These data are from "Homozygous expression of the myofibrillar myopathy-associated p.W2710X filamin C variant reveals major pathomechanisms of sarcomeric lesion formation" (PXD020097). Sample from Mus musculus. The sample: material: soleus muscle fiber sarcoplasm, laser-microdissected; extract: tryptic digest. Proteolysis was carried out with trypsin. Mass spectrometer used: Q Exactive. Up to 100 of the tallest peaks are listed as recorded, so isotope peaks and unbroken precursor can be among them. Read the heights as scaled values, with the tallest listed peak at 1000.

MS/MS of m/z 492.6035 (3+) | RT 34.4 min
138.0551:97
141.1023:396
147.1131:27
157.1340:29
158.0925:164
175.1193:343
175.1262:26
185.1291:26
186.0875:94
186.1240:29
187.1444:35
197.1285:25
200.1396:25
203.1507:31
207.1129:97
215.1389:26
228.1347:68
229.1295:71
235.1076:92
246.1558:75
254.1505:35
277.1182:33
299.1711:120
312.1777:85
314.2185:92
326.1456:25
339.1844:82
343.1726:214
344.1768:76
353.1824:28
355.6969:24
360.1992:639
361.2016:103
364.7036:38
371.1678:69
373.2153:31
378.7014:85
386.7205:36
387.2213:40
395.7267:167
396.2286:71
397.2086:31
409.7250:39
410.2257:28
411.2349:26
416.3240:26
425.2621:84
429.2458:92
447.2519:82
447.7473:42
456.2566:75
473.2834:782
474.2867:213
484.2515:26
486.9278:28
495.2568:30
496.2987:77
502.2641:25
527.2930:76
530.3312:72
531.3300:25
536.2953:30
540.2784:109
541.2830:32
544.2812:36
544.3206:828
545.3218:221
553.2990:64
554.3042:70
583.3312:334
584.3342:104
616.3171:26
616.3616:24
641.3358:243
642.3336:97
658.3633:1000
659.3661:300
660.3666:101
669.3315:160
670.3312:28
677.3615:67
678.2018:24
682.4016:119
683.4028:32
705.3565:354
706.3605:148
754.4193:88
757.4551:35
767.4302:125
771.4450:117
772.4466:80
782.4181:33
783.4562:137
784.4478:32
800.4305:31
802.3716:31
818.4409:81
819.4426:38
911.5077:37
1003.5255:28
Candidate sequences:
1. [+57.0215]-KKDFELNALNAR (prob. 85%)
Chemical formula: C64H106N20O20 | Calculated monoisotopic mass: 1474.7892 Da | Mass error: -0.4 ppm | Matched intensity: 66% | Bonds covered: 10 of 11 | Organism: Mus musculus | Stretches of unproven order: F4-E5
Peak annotations: 157.1340 internal-AL-CO, 158.0925 y1-NH3, 175.1193 y1, 185.1291 internal-AL, 186.0875 internal-NA, 186.1240 b1, 200.1396 internal-LN-CO, 228.1347 internal-LN, 229.1295 y2-NH3, 246.1558 y2, 277.1182 internal-FE, 299.1711 internal-LNA, 314.2185 b2, 343.1726 y3-NH3, 344.1768 y3-NH3 M+1, 353.1824 b5 2+, 360.1992 y3, 361.2016 y3 M+1, 409.7250 b6 2+, 410.2257 b6 2+ M+1, 411.2349 b3-H2O, 429.2458 b3, 456.2566 y4-NH3, 473.2834 y4, 474.2867 y4 M+1, 486.9278 prec-NH3 3+, 502.2641 b8 2+, 527.2930 y5-NH3, 544.3206 y5, 545.3218 y5 M+1, 641.3358 y6-NH3, 642.3336 y6-NH3 M+1, 658.3633 y6, 659.3661 y6 M+1, 660.3666 y6 M+2, 677.3615 a5, 705.3565 b5, 706.3605 b5 M+1, 754.4193 y7-NH3, 771.4450 y7, 772.4466 y7 M+1, 800.4305 b6-H2O, 818.4409 b6, 819.4426 b6 M+1, 1003.5255 b8